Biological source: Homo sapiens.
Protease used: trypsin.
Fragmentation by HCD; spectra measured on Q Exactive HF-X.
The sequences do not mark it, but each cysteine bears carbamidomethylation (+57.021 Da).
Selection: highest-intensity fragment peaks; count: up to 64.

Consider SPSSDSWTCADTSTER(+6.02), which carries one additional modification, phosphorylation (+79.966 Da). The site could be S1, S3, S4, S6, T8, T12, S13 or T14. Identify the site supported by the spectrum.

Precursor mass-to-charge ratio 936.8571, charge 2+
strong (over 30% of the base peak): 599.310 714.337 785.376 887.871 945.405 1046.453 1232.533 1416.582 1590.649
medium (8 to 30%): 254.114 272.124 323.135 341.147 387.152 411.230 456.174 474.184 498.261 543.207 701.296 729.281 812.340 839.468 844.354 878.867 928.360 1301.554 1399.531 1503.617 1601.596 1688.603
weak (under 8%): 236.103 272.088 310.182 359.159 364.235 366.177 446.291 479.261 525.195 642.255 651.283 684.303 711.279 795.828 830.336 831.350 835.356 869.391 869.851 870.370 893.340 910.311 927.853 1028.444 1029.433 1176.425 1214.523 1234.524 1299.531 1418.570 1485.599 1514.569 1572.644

Ion evidence (b4 at 359.159, b5 at 474.184 and y11 at 1399.531) fits S6, not S4. Putting the modification on S6 matches y9 at 1046.453 and y10 at 1232.533; putting it on T8 does not. b3 at 272.124, b5 at 474.184 and y11 at 1399.531 can be matched with the modification on S6, but not with it on S3. So it is S6: SPSSDS(+79.97)WTCADTSTER(+6.02).

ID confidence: 0.99
Annotated peaks:
254.114  b3-H2O
272.124  b3
310.182  y2
341.147  b4-H2O
359.159  b4
387.152  PSSD internal
411.230  y3
456.174  b5-H2O
474.184  b5
498.261  y4
543.207  b6-H3PO4
599.310  y5
651.283  y11-H3PO4^2+
714.337  y6
729.281  b7-H3PO4
785.376  y7
795.828  y14-H3PO4^2+
830.336  b8-H3PO4
844.354  y15-H3PO4^2+
887.871  p-H3PO4^2+
893.340  y15^2+
927.853  p-H2O^2+
928.360  p-H2O^2+ isotope
945.405  y8
1028.444  y9-H2O
1029.433  y9-NH3
1046.453  y9
1176.425  b11-H3PO4
1214.523  y10-H2O
1232.533  y10
1301.554  y11-H3PO4
1399.531  y11
1416.582  y12-H3PO4
1503.617  y13-H3PO4
1514.569  y12
1590.649  y14-H3PO4
1601.596  y13